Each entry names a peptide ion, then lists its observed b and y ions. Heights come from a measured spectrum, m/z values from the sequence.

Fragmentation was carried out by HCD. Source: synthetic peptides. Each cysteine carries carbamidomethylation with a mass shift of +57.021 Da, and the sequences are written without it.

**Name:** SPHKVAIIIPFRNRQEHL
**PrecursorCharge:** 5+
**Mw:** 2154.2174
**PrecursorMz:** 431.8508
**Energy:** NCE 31
132.102|13 y1
185.092|11 b2
225.627|1 b4++
269.161|4 y2
275.161|2 b5++
310.679|2 b6++
322.151|2 b3
367.221|4 b7++
399.548|11 y9+++
423.763|1 b8++
437.242|8 y10+++
450.246|3 b4
474.937|7 y11+++
476.757|1 y7++
512.632|2 y12+++
536.311|2 y13+++
550.291|4 y8++
598.818|100 y9++
612.032|2 y15+++
620.352|5 b6
655.360|40 y10++
657.718|2 y16+++
711.902|43 y11++
733.436|2 b7
768.444|4 y12++
803.962|6 y13++
853.497|2 y14++

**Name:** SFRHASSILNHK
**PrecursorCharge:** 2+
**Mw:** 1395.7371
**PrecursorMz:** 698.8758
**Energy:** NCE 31
147.113|18 y1
284.172|50 y2
391.209|21 b3
398.215|22 y3
443.730|7 b8++
500.272|8 b9++
511.299|9 y4
557.294|20 b10++
599.305|9 b5
625.823|36 b11++
773.369|8 b7
798.447|7 y7
886.453|27 b8
999.537|41 b9
1006.543|12 y9
1113.580|100 b10
1250.639|8 b11

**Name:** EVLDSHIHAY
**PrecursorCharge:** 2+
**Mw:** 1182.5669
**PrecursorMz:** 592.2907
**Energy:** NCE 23
182.081|49 y1
229.118|65 b2
253.118|44 y2
342.202|11 b3
364.180|6 y6++
390.177|29 y3
421.693|8 y7++
457.229|40 b4
466.235|32 b8++
478.235|100 y8++
501.754|58 b9++
503.261|15 y4
527.769|19 y9++
640.320|13 y5
681.320|11 b6
727.352|29 y6
794.404|8 b7
842.379|54 y7
931.463|19 b8
955.463|97 y8
1002.500|17 b9

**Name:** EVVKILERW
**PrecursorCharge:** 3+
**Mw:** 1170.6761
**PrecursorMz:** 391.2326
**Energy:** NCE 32
205.097|6 y1
229.118|2 b2
361.198|27 y2
422.756|24 y6++
472.290|5 y7++
490.241|84 y3
603.325|100 y4
716.409|96 y5
844.504|9 y6

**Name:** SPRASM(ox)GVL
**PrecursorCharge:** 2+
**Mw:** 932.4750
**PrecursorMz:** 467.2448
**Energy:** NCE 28
132.102|28 y1
185.092|1 b2
231.170|4 y2
250.135|1 b5++
288.192|1 y3
323.652|6 b6++
341.193|4 b3
352.163|38 b7++
401.697|15 b8++
412.230|3 b4
423.729|1 y8++
499.262|6 b5
646.298|30 b6
703.319|100 b7
749.397|1 y7
802.388|43 b8
846.450|1 y8

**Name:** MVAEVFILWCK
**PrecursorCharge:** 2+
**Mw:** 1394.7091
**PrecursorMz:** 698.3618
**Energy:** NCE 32
147.113|43 y1
231.116|70 b2
302.153|21 b3
307.143|56 y2
431.196|13 b4
493.223|77 y3
583.307|19 y9++
606.307|50 y4
719.391|24 y5
866.459|77 y6
965.528|26 y7
1094.570|16 y8
1165.607|100 y9

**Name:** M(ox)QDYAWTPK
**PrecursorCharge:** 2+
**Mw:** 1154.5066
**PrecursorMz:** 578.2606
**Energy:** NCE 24
147.113|5 y1
244.166|83 y2
276.101|48 b2
345.213|63 y3
391.128|24 b3
504.743|1 y8++
531.293|22 y4
554.192|13 b4
602.330|34 y5
625.229|14 b5
765.393|45 y6
811.308|13 b6
880.420|100 y7
912.356|21 b7
1008.479|16 y8

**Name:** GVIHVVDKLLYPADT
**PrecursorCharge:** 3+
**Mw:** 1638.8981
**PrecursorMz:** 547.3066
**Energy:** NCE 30
120.066|100 y1
157.097|6 b2
235.092|39 y2
403.182|16 y4
407.240|25 b4
506.309|44 b5
605.377|61 b6
619.369|33 b11++
703.414|12 b13++
720.404|18 b7
760.927|14 b14++
1237.730|12 b11

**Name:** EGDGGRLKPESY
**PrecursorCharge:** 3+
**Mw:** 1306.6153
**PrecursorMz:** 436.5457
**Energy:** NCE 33
182.081|100 y1
187.071|2 b2
269.113|31 y2
455.741|9 b9++
475.259|10 y8++
495.209|19 y4
503.769|50 y9++
520.262|3 b10++
561.283|34 y10++
563.778|3 b11++
589.794|38 y11++
813.421|3 b8
910.474|5 b9

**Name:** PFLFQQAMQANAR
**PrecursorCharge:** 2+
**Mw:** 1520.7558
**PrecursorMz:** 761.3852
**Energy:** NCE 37
175.119|11 y1
245.128|100 b2
246.156|4 y2
358.213|35 b3
360.199|5 y3
431.236|11 y4
505.281|6 b4
509.248|1 y9++
559.295|12 y5
633.340|2 b5
690.335|22 y6
761.372|43 y7
832.435|1 b7
889.431|43 y8
1017.489|45 y9
1164.558|50 y10
1277.642|27 y11
1424.710|6 y12

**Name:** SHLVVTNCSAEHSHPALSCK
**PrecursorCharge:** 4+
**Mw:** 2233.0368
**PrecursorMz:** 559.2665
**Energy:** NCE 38
147.113|19 y1
225.098|100 b2
307.143|25 y2
319.187|2 b6++
338.178|95 y6++
338.182|95 b3
394.175|34 y3
437.251|55 b4
495.219|2 y13+++
507.260|23 y4
518.753|10 y9++
536.319|26 b5
578.297|22 y5
618.793|11 y11++
637.367|6 b6
662.309|12 y12++
675.349|57 y6
742.324|8 y13++
751.410|3 b7
812.408|10 y7
899.440|13 y8
1036.499|5 y9

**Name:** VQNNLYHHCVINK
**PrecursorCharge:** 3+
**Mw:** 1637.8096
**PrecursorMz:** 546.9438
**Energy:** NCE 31
147.113|10 y1
228.134|34 b2
261.156|37 y2
342.177|15 b3
374.240|14 y3
385.703|9 y6++
454.232|11 y7++
456.220|2 b4
473.308|4 y4
535.764|14 y8++
569.304|1 b5
583.762|6 b9++
592.306|11 y9++
649.327|17 y10++
706.349|100 y11++
732.367|1 b6
746.859|2 b12++
770.378|41 y12++
770.398|41 y6
869.426|1 b7
907.457|19 y7
1070.520|12 y8
1166.516|2 b9
1183.604|3 y9
1265.584|3 b10

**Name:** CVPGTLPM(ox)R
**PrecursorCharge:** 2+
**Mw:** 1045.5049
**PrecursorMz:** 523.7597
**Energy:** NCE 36
175.119|31 y1
260.106|27 b2
394.210|35 y7++
419.207|40 y3
532.291|13 y4
633.339|18 y5
690.360|36 y6
787.413|100 y7